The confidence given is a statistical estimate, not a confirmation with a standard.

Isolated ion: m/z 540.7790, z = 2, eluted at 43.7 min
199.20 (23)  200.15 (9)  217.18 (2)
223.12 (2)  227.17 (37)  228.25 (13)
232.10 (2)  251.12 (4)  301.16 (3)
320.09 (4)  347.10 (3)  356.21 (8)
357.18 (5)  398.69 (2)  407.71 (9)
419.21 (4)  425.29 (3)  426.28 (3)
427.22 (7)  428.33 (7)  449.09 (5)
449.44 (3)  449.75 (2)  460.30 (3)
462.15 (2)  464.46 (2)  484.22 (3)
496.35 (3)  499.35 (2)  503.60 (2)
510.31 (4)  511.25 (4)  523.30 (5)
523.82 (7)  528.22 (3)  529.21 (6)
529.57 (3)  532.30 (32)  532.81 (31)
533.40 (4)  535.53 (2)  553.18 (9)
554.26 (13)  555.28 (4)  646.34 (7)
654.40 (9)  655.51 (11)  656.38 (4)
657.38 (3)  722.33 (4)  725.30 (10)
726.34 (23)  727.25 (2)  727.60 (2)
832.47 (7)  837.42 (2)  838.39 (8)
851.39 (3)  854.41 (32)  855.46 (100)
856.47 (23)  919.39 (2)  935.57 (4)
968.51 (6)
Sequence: ILEATGAYDK 99%
Chemical formula: C48H77N11O17; Theoretical neutral mass: 1079.5499 Da; Mass error: -6.0 ppm; Backbone bonds with an ion: 7 of 9; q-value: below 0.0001; Measured neutral mass: 1079.543 Da
Fragment annotation:
199.20 (23)[a2]  200.15 (9)[?]  217.18 (2)[?]
223.12 (2)[?]  227.17 (37)[b2]  228.25 (13)[?]
232.10 (2)[?]  251.12 (4)[?]  301.16 (3)[?]
320.09 (4)[?]  347.10 (3)[?]  356.21 (8)[b3]
357.18 (5)[?]  398.69 (2)[?]  407.71 (9)[?]
419.21 (4)[?]  425.29 (3)[y3]  426.28 (3)[?]
427.22 (7)[b4]  428.33 (7)[?]  449.09 (5)[?]
449.44 (3)[?]  449.75 (2)[?]  460.30 (3)[?]
462.15 (2)[?]  464.46 (2)[?]  484.22 (3)[y9 2+]
496.35 (3)[y4]  499.35 (2)[?]  503.60 (2)[?]
510.31 (4)[b5-H2O]  511.25 (4)[?]  523.30 (5)[?]
523.82 (7)[?]  528.22 (3)[b5]  529.21 (6)[?]
529.57 (3)[?]  532.30 (32)[?]  532.81 (31)[?]
533.40 (4)[?]  535.53 (2)[?]  553.18 (9)[y5]
554.26 (13)[?]  555.28 (4)[?]  646.34 (7)[?]
654.40 (9)[y6]  655.51 (11)[?]  656.38 (4)[b7]
657.38 (3)[?]  722.33 (4)[?]  725.30 (10)[y7]
726.34 (23)[?]  727.25 (2)[?]  727.60 (2)[?]
832.47 (7)[?]  837.42 (2)[y8-NH3]  838.39 (8)[?]
851.39 (3)[?]  854.41 (32)[y8]  855.46 (100)[?]
856.47 (23)[?]  919.39 (2)[?]  935.57 (4)[?]
968.51 (6)[?]

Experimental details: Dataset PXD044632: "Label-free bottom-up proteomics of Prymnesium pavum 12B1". The biological material was derived from Prymnesium parvum. The sample: strain: 12B1; material: lyophilized cell pellet; extract: tryptic peptides (urea/SDS lysate). Cleaved with trypsin. Fragmentation: CID; instrument: Orbitrap Fusion. Expect fragment mass errors of up to 0.5 m/z.